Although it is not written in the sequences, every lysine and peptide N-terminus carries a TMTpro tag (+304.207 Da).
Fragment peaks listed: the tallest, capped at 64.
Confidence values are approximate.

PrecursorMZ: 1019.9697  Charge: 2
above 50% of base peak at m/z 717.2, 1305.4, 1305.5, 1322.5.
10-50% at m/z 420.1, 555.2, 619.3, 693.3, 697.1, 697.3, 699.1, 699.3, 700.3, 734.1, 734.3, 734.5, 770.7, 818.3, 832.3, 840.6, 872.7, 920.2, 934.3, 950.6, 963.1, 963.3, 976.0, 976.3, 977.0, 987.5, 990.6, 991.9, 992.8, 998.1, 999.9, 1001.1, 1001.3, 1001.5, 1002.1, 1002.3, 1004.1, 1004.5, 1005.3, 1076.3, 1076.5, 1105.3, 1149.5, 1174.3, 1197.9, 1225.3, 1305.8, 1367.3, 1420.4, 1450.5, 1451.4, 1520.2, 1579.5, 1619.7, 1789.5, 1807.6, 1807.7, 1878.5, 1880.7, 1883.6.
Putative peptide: DAQDAEAAMDGAELDGR
Probability correct: 0.99
Close rivals: none
Theoretical neutral mass: 2037.9234 Da | Precursor mass error: +0.7 ppm | Explained intensity: 39% | Species: Homo sapiens
Peak annotations: 420.1 [b1], 619.3 [b3], 699.1 [y7-H2O], 717.2 [y7], 734.3 [b4], 832.3 [y8], 934.3 [b6], 963.1 [y9], 987.5 [b7-H2O], 1076.5 [b8], 1105.3 [y11], 1305.4 [y13], 1322.5 [b10], 1420.4 [y14], 1450.5 [b12], 1579.5 [b13], 1619.7 [y16], 1807.7 [b15]

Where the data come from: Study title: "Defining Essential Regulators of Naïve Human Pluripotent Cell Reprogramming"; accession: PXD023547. The sample under study is from Homo sapiens. Dual cross-linking (DSG, formaldehyde), feeder depletion, nuclear chromatin sonication, anti-PCGF3+5 immunoprecipitation, on-bead trypsin digestion, TMT 16-plex labelling (qPLEX-RIME), Orbitrap Fusion Lumos LC-MS/MS; processed in Proteome Discoverer. Sample details: material: pluripotent stem cell chromatin; extract: anti-PCGF3+5 chromatin immunoprecipitation (RIME). The proteins underwent trypsin digestion. Instrument used: Orbitrap Fusion Lumos. Fragmentation used: CID. Fragment m/z values are accurate only to about 0.5.